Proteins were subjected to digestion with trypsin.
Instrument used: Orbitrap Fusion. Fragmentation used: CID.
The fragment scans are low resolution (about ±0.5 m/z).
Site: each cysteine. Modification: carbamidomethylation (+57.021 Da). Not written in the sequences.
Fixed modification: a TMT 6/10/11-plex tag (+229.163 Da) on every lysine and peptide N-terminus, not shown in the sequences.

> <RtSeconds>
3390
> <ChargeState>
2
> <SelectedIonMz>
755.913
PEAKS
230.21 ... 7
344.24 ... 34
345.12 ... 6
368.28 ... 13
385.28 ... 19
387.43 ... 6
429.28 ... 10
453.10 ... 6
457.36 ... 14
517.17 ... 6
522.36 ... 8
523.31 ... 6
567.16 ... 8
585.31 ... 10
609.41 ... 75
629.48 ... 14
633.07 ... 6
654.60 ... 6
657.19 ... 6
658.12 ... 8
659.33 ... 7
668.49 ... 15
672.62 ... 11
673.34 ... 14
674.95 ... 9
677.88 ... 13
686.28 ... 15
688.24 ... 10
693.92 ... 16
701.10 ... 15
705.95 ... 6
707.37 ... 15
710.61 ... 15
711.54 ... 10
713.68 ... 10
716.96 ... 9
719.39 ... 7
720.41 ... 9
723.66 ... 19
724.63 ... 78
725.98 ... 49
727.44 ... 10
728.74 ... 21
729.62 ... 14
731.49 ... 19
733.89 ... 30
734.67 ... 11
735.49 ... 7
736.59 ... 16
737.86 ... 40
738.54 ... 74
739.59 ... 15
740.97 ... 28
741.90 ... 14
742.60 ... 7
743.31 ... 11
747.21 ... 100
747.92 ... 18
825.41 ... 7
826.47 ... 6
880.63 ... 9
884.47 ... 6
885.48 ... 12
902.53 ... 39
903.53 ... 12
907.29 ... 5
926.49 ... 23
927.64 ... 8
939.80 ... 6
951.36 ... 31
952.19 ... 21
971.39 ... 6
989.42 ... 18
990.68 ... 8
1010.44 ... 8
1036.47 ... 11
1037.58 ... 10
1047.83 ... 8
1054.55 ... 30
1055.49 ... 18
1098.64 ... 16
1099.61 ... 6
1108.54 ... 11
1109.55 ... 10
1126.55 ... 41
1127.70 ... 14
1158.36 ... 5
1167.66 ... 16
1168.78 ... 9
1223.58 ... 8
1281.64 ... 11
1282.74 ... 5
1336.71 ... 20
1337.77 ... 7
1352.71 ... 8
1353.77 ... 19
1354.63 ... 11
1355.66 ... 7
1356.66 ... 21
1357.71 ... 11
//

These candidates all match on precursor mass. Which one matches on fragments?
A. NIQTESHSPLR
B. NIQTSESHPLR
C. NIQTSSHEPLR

The answer is NIQTSESHPLR, option B. The matched b and y ions number 15 for A, 18 for B and 14 for C.

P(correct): 99%
Fragment annotation: 747.21 -> precursor-H2O^2 | 609.41 -> y5 | 738.54 -> y6 | 1126.55 -> b8 | 902.53 -> b6 | 344.24 -> b1 | 1054.55 -> y9 | 926.49 -> y8 | 1336.71 -> b10 | 385.28 -> y3 | 1055.49 -> y9 iso1 | 989.42 -> b7 | 1167.66 -> y10 | 1098.64 -> a8 | 686.28 -> b4 | 668.49 -> b4-H2O | 739.59 -> y6 iso1 | 457.36 -> b2 | 1127.70 -> b8 iso1 | 368.28 -> y3-NH3 | 903.53 -> b6 iso1 | 885.48 -> b6-NH3 | 1108.54 -> b8-H2O | 429.28 -> a2 | 585.31 -> b3 | 720.41 -> y6-H2O | 1168.78 -> y10 iso1 | 1223.58 -> b9 | 927.64 -> y8 iso1 | 522.36 -> y4 | 825.41 -> y7 | 1337.77 -> b10 iso1 | 884.47 -> b6-H2O | 971.39 -> b7-H2O